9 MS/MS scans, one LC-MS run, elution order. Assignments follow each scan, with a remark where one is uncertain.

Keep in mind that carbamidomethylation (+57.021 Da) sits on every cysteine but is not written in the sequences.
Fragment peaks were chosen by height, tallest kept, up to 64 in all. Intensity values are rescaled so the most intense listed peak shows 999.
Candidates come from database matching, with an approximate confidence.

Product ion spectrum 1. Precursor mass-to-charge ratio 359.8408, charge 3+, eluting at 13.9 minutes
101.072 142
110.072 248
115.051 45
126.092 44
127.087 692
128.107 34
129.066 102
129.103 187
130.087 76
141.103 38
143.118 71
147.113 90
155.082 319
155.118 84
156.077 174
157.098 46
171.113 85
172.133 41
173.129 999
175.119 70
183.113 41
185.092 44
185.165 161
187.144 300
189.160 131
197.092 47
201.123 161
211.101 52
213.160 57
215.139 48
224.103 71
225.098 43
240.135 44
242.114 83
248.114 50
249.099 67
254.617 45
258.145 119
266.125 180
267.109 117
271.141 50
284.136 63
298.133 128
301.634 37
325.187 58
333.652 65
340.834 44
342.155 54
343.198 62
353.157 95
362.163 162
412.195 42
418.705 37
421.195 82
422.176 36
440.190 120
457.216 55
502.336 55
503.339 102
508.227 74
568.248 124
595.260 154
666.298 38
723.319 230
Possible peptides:
1. GPSLGASSHQH (almost certain)
PTMs: none
Chemical formula: C44H68N16O16
Matched intensity: 48%
Bonds covered: 10 of 10
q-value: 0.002
Protein match: Histone H3-like centromeric protein A (CENPA, P49450)
Position in protein: 30-40
Organism: Homo sapiens
Peptide ends: one end was not made by the enzyme
Labelled peaks: y1 = 156.077; y2 = 284.136; y3 = 421.195; y3²⁺ = 211.101; y4 = 508.227; y4²⁺ = 254.617; y5 = 595.260; y5²⁺ = 298.133; y6 = 666.298; y6²⁺ = 333.652; y7 = 723.319; y7²⁺ = 362.163; y8²⁺ = 418.705; y10³⁺ = 340.834; b2 = 155.082; b3 = 242.114; y2-H2O = 266.125; y2-NH3 = 267.109; y7-H2O²⁺ = 353.157; b3-H2O = 224.103; a2 = 127.087; internal-SLG-H2O = 240.135; internal-SLG = 258.145; internal-SSHQ = 440.190; imm. Q = 101.072; imm. H = 110.072

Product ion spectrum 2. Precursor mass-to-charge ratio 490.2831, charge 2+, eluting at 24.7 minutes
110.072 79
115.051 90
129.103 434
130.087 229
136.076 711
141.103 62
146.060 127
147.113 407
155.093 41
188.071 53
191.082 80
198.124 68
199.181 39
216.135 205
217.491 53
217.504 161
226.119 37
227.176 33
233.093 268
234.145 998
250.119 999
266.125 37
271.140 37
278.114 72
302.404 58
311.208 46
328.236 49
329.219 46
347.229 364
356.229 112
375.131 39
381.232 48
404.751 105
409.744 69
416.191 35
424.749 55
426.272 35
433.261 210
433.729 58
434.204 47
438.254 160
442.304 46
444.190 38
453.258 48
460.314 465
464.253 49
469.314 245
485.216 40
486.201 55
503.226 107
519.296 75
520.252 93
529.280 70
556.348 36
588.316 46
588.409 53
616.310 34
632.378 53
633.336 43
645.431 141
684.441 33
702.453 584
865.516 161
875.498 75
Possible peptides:
1. NYK[+114.0429]LISK (almost certain)
PTMs: a diglycine remnant of ubiquitin on K3
Chemical formula: C44H74N12O13
Matched intensity: 73%
Bonds covered: 6 of 6
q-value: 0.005
Protein match: Eukaryotic translation initiation factor 2A (EIF2A, Q9BY44)
Position in protein: 348-354
Organism: Homo sapiens
Labelled peaks: y1 = 147.113; y2 = 234.145; y3 = 347.229; y4 = 460.314; y5 = 702.453; y6 = 865.516; y6²⁺ = 433.261; b2 = 278.114; b3 = 520.252; b4 = 633.336; y1-H2O = 129.103; y1-NH3 = 130.087; y2-H2O = 216.135; y3-H2O = 329.219; y4-H2O = 442.304; y5-H2O = 684.441; y6-NH3²⁺ = 424.749; b3-NH3 = 503.226; b4-NH3 = 616.310; a2 = 250.119; internal-LI-CO = 199.181; internal-LI = 227.176; internal-K[+114.0429]L-CO = 328.236; internal-K[+114.0429]L = 356.229; internal-K[+114.0429]LI = 469.314; internal-YK[+114.0429]L = 519.296; internal-K[+114.0429]LIS = 556.348; internal-YK[+114.0429]LI = 632.378; imm. Y = 136.076

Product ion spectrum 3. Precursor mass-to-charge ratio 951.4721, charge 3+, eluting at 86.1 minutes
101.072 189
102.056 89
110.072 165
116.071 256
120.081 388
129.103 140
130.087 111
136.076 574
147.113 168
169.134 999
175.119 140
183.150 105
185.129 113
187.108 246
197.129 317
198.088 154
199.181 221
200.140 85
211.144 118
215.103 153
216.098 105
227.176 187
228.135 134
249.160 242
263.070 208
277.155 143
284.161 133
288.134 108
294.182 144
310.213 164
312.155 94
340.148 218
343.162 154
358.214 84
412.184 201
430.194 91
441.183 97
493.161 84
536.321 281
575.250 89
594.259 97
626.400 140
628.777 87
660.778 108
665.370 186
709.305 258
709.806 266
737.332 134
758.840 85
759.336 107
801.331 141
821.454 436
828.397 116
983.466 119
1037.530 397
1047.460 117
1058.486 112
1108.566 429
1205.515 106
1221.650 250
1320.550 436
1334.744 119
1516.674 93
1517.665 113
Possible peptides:
1. IPFYGSYTEM[+15.9949]DPVIIASEGVEK[+114.0429]FK isolated at M+2 (almost certain)
PTMs: oxidation on M10 and a diglycine remnant of ubiquitin on K22
Chemical formula: C131H196N28O41S
Matched intensity: 45%
Bonds covered: 15 of 23
Protein match: Signal recognition particle subunit SRP54 (SRP54, P61011)
Position in protein: 157-180
Organism: Homo sapiens
Labelled peaks: y1 = 147.113; y2 = 294.182; y3 = 536.321; y4 = 665.370; y6 = 821.454; y8 = 1037.530; y9 = 1108.566; y10 = 1221.650; y11 = 1334.744; b2 = 211.144; b3 = 358.214; b7 = 828.397; b9 = 1058.486; b10 = 1205.515; b11 = 1320.550; b13 = 1516.674; y1-H2O = 129.103; y1-NH3 = 130.087; y2-NH3 = 277.155; a2 = 183.150; internal-PVI = 310.213; internal-DPV = 312.155; internal-TEM[+15.9949]D = 493.161; imm. E = 102.056; imm. F = 120.081; imm. Y = 136.076; b13 isotope = 1517.665

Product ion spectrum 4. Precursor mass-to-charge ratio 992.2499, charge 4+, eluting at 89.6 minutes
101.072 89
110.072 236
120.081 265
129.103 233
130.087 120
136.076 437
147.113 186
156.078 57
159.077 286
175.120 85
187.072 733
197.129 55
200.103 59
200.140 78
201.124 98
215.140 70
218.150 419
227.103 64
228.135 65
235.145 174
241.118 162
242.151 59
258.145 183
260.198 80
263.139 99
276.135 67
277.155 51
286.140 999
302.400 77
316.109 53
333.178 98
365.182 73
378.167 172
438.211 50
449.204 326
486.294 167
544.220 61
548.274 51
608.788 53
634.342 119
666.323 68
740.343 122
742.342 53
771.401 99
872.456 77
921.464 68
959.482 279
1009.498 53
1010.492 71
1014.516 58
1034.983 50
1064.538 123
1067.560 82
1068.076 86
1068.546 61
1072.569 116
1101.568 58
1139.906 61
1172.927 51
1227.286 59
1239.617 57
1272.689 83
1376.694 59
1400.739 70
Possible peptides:
1. DAVYVDLGGSHVFQDEVGPTHELVQSLISTHSTIDAK isolated at M+1 (highly likely)
PTMs: none
Chemical formula: C174H270N46O60
Matched intensity: 78%
Bonds covered: 17 of 36
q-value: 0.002
Protein match: Ribosome biogenesis protein BMS1 homolog (BMS1, Q14692)
Position in protein: 350-386
Organism: Homo sapiens
Labelled peaks: y1 = 147.113; y2 = 218.150; y3 = 333.178; y6 = 634.342; y7 = 771.401; y8 = 872.456; y9 = 959.482; y10 = 1072.569; y12 = 1272.689; y13 = 1400.739; y20²⁺ = 1067.560; y25²⁺ = 1376.694; y31³⁺ = 1101.568; y32³⁺ = 1139.906; y33³⁺ = 1172.927; y34³⁺ = 1227.286; b2 = 187.072; b3 = 286.140; b4 = 449.204; b5 = 548.274; y1-H2O = 129.103; y1-NH3 = 130.087; y2-H2O = 200.140; y2-NH3 = 201.124; b20-H2O²⁺ = 1034.983; a2 = 159.077; a3 = 258.145; internal-TI-H2O = 197.129; internal-TI = 215.140; internal-VQ = 228.135; internal-VY-CO = 235.145; internal-VY = 263.139; internal-FQ = 276.135; internal-YVD = 378.167; imm. Q = 101.072; imm. H = 110.072; imm. F = 120.081; imm. Y = 136.076

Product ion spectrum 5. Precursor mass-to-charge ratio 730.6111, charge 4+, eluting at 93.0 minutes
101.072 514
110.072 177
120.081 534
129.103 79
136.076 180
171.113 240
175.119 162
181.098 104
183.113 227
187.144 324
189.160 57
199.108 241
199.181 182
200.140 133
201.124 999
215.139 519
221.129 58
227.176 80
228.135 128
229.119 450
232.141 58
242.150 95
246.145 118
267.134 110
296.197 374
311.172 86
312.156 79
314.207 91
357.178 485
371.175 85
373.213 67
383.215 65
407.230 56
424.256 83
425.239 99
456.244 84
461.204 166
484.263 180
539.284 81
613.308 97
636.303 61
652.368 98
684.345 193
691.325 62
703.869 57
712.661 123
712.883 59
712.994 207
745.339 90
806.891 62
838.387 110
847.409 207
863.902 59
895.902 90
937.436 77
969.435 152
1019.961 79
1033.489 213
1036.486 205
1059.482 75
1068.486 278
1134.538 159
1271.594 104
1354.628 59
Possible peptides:
1. DLQVTLIPTFDSVAM[+15.9949]HTWYAETHAR isolated at M+1 (almost certain)
PTMs: oxidation on M15
Chemical formula: C131H196N34O40S
Matched intensity: 86%
Bonds covered: 18 of 24
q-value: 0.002
Protein match: Microtubule-associated protein 1S (MAP1S, Q66K74)
Position in protein: 1006-1030
Organism: Homo sapiens
Labelled peaks: y1 = 175.119; y3 = 383.215; y4 = 484.263; y5 = 613.308; y6 = 684.345; y7 = 847.409; y8 = 1033.489; y9 = 1134.538; y10 = 1271.594; y10²⁺ = 636.303; y12²⁺ = 745.339; y14²⁺ = 838.387; y15²⁺ = 895.902; y16²⁺ = 969.435; y17²⁺ = 1019.961; y18²⁺ = 1068.486; y18³⁺ = 712.661; b2 = 229.119; b3 = 357.178; b4 = 456.244; y11-CH4SO = 1354.628; y15-CH4SO²⁺ = 863.902; y16-CH4SO²⁺ = 937.436; y18-CH4SO²⁺ = 1036.486; y18-H2O²⁺ = 1059.482; b5-H2O = 539.284; b6-H2O = 652.368; a2 = 201.124; internal-VA = 171.113; internal-PT-H2O = 181.098; internal-TL-CO = 187.144; internal-PT = 199.108; internal-LI-CO = 199.181; internal-QV-CO = 200.140; internal-TL = 215.139; internal-LI = 227.176; internal-QV = 228.135; internal-LQ = 242.150; internal-VTL-H2O = 296.197; internal-VTL = 314.207; internal-PTFD = 461.204; imm. Q = 101.072; imm. H = 110.072; imm. F = 120.081; imm. Y = 136.076; y18³⁺ isotope = 712.994

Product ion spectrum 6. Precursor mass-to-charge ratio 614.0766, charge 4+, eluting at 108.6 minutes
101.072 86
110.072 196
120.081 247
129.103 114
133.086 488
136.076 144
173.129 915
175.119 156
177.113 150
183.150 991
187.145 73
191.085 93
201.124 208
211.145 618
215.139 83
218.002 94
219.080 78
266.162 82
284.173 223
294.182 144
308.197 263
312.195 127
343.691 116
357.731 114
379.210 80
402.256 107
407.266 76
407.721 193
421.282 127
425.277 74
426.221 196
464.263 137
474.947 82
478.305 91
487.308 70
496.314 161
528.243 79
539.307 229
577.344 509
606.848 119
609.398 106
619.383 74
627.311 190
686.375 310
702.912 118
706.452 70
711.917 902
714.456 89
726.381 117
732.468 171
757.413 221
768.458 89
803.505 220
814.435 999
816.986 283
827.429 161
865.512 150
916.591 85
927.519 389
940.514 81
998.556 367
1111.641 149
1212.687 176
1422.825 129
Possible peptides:
1. TVMAM[+15.9949]GILHTIDTILTVVEDHK (about even)
2. TVM[+15.9949]AMGILHTIDTILTVVEDHK (about even)
Too few site-determining ions to place the modification firmly.
Protein match: Importin-8 (IPO8, O15397)
Position in protein: 605-626
Organism: Homo sapiens
Labelled peaks (first sequence): y2 = 284.173; y4 = 528.243; y5 = 627.311; y6 = 726.381; y7 = 827.429; y8 = 940.514; b2 = 201.124; y1-H2O = 129.103; y2-H2O = 266.162; a2 = 173.129; imm. H = 110.072

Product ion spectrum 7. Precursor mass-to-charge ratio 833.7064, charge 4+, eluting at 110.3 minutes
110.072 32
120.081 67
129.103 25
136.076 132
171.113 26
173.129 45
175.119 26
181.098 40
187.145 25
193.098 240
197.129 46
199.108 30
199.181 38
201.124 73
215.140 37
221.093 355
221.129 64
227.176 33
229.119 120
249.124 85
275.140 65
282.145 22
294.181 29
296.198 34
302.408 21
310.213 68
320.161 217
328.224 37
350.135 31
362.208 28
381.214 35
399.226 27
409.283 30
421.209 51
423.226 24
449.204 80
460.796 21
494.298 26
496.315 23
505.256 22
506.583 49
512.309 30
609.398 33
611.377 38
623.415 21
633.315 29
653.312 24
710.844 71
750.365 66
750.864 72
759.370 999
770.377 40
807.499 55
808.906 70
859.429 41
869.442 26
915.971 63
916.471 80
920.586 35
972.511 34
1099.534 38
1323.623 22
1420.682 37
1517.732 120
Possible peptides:
1. GYVEPTLSLVLTLLLTVPPSHTEVHQCLGR isolated at M+2 (almost certain)
PTMs: only the fixed ones
Chemical formula: C150H245N39O44S
Matched intensity: 85%
Bonds covered: 16 of 29
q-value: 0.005
Protein match: HEAT repeat-containing protein 5B (HEATR5B, Q9P2D3)
Position in protein: 972-1001
Organism: Homo sapiens
Labelled peaks: y1 = 175.119; y4 = 505.256; y5 = 633.315; y6 = 770.377; y7 = 869.442; y9 = 1099.534; y11 = 1323.623; y12 = 1420.682; y12²⁺ = 710.844; y13 = 1517.732; y13²⁺ = 759.370; y13³⁺ = 506.583; y14²⁺ = 808.906; y15²⁺ = 859.429; y16²⁺ = 915.971; y17²⁺ = 972.511; b2 = 221.093; b3 = 320.161; b4 = 449.204; y11-H2O²⁺ = 653.312; y13-H2O²⁺ = 750.365; a2 = 193.098; a4 = 421.209; internal-LG = 171.113; internal-LS-CO = 173.129; internal-PT-H2O = 181.098; internal-TL-CO = 187.145; internal-VP = 197.129; internal-PT = 199.108; internal-LL-CO = 199.181; internal-LS = 201.124; internal-TL = 215.140; internal-LL = 227.176; internal-VE = 229.119; internal-PPS = 282.145; internal-VPP = 294.181; internal-LTL-H2O = 310.213; internal-LTL = 328.224; internal-VPPS = 381.214; internal-PTLS = 399.226; internal-PTLSL = 512.309; internal-PTLSLV = 611.377; imm. H = 110.072; imm. Y = 136.076; y13-H2O²⁺ isotope = 750.864; y16²⁺ isotope = 916.471

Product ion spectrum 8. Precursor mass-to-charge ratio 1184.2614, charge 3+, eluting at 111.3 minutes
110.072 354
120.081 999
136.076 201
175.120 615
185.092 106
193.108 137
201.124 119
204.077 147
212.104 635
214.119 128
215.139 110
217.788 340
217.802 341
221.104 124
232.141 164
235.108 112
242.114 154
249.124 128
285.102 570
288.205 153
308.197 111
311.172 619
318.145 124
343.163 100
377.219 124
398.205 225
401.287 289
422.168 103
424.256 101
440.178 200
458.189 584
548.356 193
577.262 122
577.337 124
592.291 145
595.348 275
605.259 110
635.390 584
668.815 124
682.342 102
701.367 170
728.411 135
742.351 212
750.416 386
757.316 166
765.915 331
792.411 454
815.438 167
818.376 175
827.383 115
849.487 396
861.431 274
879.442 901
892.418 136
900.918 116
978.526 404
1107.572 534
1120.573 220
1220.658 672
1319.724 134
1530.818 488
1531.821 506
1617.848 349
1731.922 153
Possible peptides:
1. HM[+15.9949]PPLSLSPGSTDFSTFLSPNVLEEVDSFLIR isolated at M+2 (highly likely)
PTMs: oxidation on M2
Chemical formula: C160H246N38O51S
Matched intensity: 81%
Bonds covered: 19 of 31
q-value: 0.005
Protein match: Zinc finger ZZ-type and EF-hand domain-containing protein 1 (ZZEF1, O43149)
Position in protein: 431-462
Organism: Homo sapiens
Labelled peaks: y1 = 175.120; y2 = 288.205; y3 = 401.287; y4 = 548.356; y5 = 635.390; y6 = 750.416; y7 = 849.487; y8 = 978.526; y9 = 1107.572; y10 = 1220.658; y11 = 1319.724; y13 = 1530.818; y13²⁺ = 765.915; y14 = 1617.848; b2 = 285.102; b5 = 592.291; b7 = 792.411; b8 = 879.442; b13²⁺ = 668.815; b14²⁺ = 742.351; b2-CH4SO = 221.104; b7-CH4SO = 728.411; b8-CH4SO = 815.438; b8-H2O = 861.431; b16-H2O²⁺ = 827.383; b17-H2O²⁺ = 900.918; internal-SP = 185.092; internal-LS = 201.124; internal-PN = 212.104; internal-NV = 214.119; internal-FS = 235.108; internal-SPG = 242.114; internal-TF = 249.124; internal-PPL = 308.197; internal-PNV = 311.172; internal-PGST = 343.163; internal-SPNV = 398.205; internal-PNVL = 424.256; internal-PGSTD = 458.189; internal-PPLSLS = 595.348; internal-PGSTDF = 605.259; internal-PNVLEE = 682.342; imm. H = 110.072; imm. F = 120.081; y13 isotope = 1531.821

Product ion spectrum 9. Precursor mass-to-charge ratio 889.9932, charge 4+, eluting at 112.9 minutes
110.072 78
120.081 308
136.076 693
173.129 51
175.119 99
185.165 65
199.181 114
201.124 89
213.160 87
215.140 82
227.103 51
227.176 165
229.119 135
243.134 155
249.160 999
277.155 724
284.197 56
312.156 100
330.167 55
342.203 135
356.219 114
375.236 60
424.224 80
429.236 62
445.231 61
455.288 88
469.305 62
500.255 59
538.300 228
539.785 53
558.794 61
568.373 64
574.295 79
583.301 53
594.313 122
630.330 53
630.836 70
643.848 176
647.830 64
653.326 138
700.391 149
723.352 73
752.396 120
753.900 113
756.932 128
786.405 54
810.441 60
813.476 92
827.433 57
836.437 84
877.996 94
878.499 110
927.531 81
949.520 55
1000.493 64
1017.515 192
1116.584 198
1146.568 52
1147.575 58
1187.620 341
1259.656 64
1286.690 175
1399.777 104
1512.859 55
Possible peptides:
1. LYFPELHM[+15.9949]VLLESLVEIILVAVQHVDYSLR isolated at M+2 (highly likely)
PTMs: oxidation on M8
Chemical formula: C167H264N38O45S
Matched intensity: 91%
Bonds covered: 19 of 29
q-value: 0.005
Protein match: Exocyst complex component 8 (EXOC8, Q8IYI6)
Position in protein: 634-663
Organism: Homo sapiens
Labelled peaks: y1 = 175.119; y3 = 375.236; y4 = 538.300; y5 = 653.326; y6 = 752.396; y7²⁺ = 445.231; y8 = 1017.515; y9 = 1116.584; y9²⁺ = 558.794; y10 = 1187.620; y10²⁺ = 594.313; y11 = 1286.690; y11²⁺ = 643.848; y12 = 1399.777; y12²⁺ = 700.391; y13 = 1512.859; y13²⁺ = 756.932; y14²⁺ = 813.476; y15²⁺ = 877.996; y16²⁺ = 927.531; b2 = 277.155; b3 = 424.224; b9 = 1146.568; b10 = 1259.656; b10²⁺ = 630.330; y8-NH3 = 1000.493; y8-H2O²⁺ = 500.255; a2 = 249.160; internal-SL-CO = 173.129; internal-VL-CO = 185.165; internal-LL-CO = 199.181; internal-SL = 201.124; internal-VL = 213.160; internal-EL-CO = 215.140; internal-PE = 227.103; internal-LL = 227.176; internal-VE = 229.119; internal-EL = 243.134; internal-LVA = 284.197; internal-LES-H2O = 312.156; internal-LES = 330.167; internal-LVE = 342.203; internal-LLE = 356.219; internal-ESLV = 429.236; internal-VLLE = 455.288; internal-EIIL = 469.305; internal-PELHM[+15.9949]V = 723.352; imm. H = 110.072; imm. F = 120.081; imm. Y = 136.076; b10²⁺ isotope = 630.836; y15²⁺ isotope = 878.499; b9 isotope = 1147.575

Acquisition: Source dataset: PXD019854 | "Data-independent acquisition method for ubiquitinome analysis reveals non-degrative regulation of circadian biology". The sample under study is from Homo sapiens. Conditions of this sample: strain: U2OS; material: cells; treatment: MG132 (proteasome inhibitor); dose: 10 µM; time: 4 h; medium: DMEM with 10% fetal bovine serum; extract: diGly (K-ε-GG) antibody enrichment; fraction: pool P1. Peptides were generated by digestion with trypsin. Tandem mass spectra were obtained on Q Exactive by means of HCD fragmentation.